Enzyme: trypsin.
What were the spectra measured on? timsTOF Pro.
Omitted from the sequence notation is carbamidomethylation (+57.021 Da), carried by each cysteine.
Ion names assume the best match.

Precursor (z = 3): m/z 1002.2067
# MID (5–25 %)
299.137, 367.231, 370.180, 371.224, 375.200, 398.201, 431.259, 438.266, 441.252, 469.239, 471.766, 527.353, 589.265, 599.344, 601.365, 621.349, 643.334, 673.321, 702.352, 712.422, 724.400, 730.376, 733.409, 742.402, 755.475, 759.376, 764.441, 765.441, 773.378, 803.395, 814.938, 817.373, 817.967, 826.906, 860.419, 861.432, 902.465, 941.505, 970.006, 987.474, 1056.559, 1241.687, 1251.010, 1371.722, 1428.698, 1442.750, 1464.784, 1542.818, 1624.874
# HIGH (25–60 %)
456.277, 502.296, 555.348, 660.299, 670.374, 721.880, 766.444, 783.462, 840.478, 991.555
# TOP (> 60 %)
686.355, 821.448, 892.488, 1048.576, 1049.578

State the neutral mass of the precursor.
Neutral mass: 3003.598 Da; formula: (m/z − 1.00728) × 3.

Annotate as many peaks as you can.
  431.26 y5
  502.30 y6
  601.37 y7
  821.45 y9
  892.49 y10
  991.56 y11
  1048.58 y12
  456.28 b5
  555.35 b6
  670.37 b7
  783.46 b8
  840.48 b9
  1056.56 b11
  1371.72 b14
  1442.75 b15
  367.23 b4-H2O
  438.27 b5-H2O
  765.44 b8-H2O
  527.35 a6
  371.22 int LSAV
  1049.58 y12 iso1

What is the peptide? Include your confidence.
AILSAVDLGTDALMAVTGGTVGVAGYVAGAGVK - 0.99

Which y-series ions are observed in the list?
y5, y6, y7, y9, y10, y11 and y12.

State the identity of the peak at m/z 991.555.
At m/z 991.555: y11, corresponding to the last 11 residues (VAGYVAGAGVK), charge 1+.